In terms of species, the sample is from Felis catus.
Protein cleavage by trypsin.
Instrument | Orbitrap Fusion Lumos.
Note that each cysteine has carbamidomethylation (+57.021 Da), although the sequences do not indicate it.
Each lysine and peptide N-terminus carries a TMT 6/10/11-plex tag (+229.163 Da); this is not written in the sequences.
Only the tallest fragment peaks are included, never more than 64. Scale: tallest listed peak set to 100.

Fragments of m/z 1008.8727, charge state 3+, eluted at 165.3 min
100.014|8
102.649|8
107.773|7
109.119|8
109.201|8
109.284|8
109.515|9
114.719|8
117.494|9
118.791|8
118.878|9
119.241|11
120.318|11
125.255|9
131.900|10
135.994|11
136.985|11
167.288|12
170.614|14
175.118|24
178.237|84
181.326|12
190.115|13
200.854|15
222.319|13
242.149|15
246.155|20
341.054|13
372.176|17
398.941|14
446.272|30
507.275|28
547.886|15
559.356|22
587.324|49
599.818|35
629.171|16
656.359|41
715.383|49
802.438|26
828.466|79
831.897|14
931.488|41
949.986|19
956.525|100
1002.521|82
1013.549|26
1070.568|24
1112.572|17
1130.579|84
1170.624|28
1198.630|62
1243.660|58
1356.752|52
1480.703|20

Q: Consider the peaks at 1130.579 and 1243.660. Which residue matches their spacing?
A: Taking the difference yields 113.081, in agreement with leucine or isoleucine (L/I), residue mass 113.084.

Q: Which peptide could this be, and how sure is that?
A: LEDQLQGGQLEEVILQAENELSLAR
Probability correct: 99%

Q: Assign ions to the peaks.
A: 175.12 y1+; 242.15 internal QL; 246.16 y2+; 372.18 internal LEE; 446.27 y4+; 559.36 y5+; 587.32 b3+; 715.38 b4+; 802.44 y7+; 828.47 b5+; 931.49 y8+; 956.53 b6+; 1002.52 y9+; 1013.55 b7+; 1070.57 b8+; 1112.57 y10-H2O+; 1130.58 y10+; 1170.62 a9+; 1198.63 b9+; 1243.66 y11+; 1356.75 y12+